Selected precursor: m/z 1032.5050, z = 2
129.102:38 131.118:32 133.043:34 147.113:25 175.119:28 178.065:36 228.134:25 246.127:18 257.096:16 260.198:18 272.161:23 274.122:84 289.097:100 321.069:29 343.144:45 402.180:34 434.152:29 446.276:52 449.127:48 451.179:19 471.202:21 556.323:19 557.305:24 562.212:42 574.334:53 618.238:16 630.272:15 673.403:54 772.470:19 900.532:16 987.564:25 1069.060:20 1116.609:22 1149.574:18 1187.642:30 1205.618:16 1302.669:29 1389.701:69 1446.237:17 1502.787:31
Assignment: LC[Carbamidomethyl]C[Carbamidomethyl]QLSDAESGAVVQWLK
Probability: 90%
Next best: nothing close
Modifications: carbamidomethylation on C2 and carbamidomethylation on C3
Monoisotopic mass: 2062.9816 Da
Error: +6.7 ppm
Bond coverage: 15 of 17
Peak annotations: y1 = 147.113 | y2 = 260.198 | y3 = 446.276 | y4 = 574.334 | y5 = 673.403 | y6 = 772.470 | y8 = 900.532 | y9 = 987.564 | y10 = 1116.609 | y11 = 1187.642 | y12 = 1302.669 | y13 = 1389.701 | y14 = 1502.787 | b2 = 274.122 | b3 = 434.152 | b4 = 562.212 | y1-H2O = 129.102 | y4-H2O = 556.323 | y4-NH3 = 557.305 | a2 = 246.127 | VQ internal = 228.134 | C[Carbamidomethyl]Q internal = 289.097 | C[Carbamidomethyl]C[Carbamidomethyl] internal = 321.069 | C[Carbamidomethyl]QL internal = 402.180 | C[Carbamidomethyl]C[Carbamidomethyl]Q internal = 449.127 | imm(C(cam)) = 133.043

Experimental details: Source organism: Homo sapiens. Experimental condition: clinical group: histologically normal; time: fetal; material: heart; extract: basic reversed-phase peptide fractionation; method: basic reversed-phase fractionation, LTQ Orbitrap Elite; fraction: 10. Cleavage enzyme: trypsin. Fragmentation by HCD.